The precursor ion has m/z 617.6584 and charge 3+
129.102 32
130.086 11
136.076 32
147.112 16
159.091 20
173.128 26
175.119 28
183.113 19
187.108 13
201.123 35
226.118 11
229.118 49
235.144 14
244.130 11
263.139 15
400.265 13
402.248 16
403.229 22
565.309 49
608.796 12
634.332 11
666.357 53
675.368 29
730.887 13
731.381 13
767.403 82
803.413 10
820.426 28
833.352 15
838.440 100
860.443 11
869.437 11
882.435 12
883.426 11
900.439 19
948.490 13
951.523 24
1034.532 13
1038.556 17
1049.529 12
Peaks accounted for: y1 +R (175.119), y3 +QV (402.248), y4 +Y (565.309), y5 +T (666.357), y6 +T (767.403), y7 +A (838.440), y8 +L (951.523), y9 +S (1038.556), y15(2+) (869.437), b2 +ID (229.118), b8 (900.439), y7-H2O (820.426), y14-NH3(2+) (803.413), y15-H2O(2+) (860.443), b8-H2O (882.435), a2 (201.123), int(DK) (244.130), Y immonium (136.076)
Peptide call: IDVDKNQSLATTYQVR, probability 99%
Formula: C79H131N23O28
Mass error: -0.0 ppm
Bond coverage: 10 of 15
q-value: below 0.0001
Precursor neutral mass: 1849.953 Da
Residues whose order the peaks leave open: V3-Q7, Q14-V15

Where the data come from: Biological source: Maribacter sp. MAR_2009_72. The sample: strain: MAR_2009_72 (DSM 29384); material: cells; medium: HaHa_100V with 0.3 g/L casamino acids; treatment: galactose; dose: 2 g/L; time: harvest at OD600 0.25. The peptides come from proteins digested with trypsin. Measured on Q Exactive HF (HCD).